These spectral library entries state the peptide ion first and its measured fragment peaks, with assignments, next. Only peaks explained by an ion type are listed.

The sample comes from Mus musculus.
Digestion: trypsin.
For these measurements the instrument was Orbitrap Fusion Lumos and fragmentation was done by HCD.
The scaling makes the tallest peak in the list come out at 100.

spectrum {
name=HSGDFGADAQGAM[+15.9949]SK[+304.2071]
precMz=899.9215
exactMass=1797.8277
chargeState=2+
|| mz || I || annotation ||
|| 110.071 || 100 || Imm-H ||
|| 225.098 || 92 || b2 ||
|| 749.449 || 79 || y5-CH4SO ||
|| 397.147 || 64 || b4 ||
|| 867.920 || 55 || p-CH4SO(2+) ||
|| 451.320 || 50 || y1 ||
|| 538.353 || 41 || y2 ||
|| 787.299 || 41 || b8 ||
|| 621.390 || 39 || y3-CH4SO ||
|| 948.543 || 34 || y7-CH4SO ||
|| 769.292 || 26 || b8-H2O ||
|| 516.220 || 24 || a5 ||
|| 544.215 || 24 || b5 ||
|| 644.281 || 22 || a7 ||
|| 813.447 || 21 || y5 ||
|| 601.239 || 21 || b6 ||
|| 197.103 || 21 || a2 ||
|| 986.402 || 21 || b10 ||
|| 379.137 || 20 || b4-H2O ||
|| 1063.563 || 18 || y8-CH4SO ||
|| 1191.634 || 18 || y10-CH4SO ||
|| 1012.542 || 16 || y7 ||
|| 858.335 || 16 || b9 ||
|| 260.088 || 15 || internal SGD ||
|| 672.270 || 12 || b7 ||
}
Reliability: 99%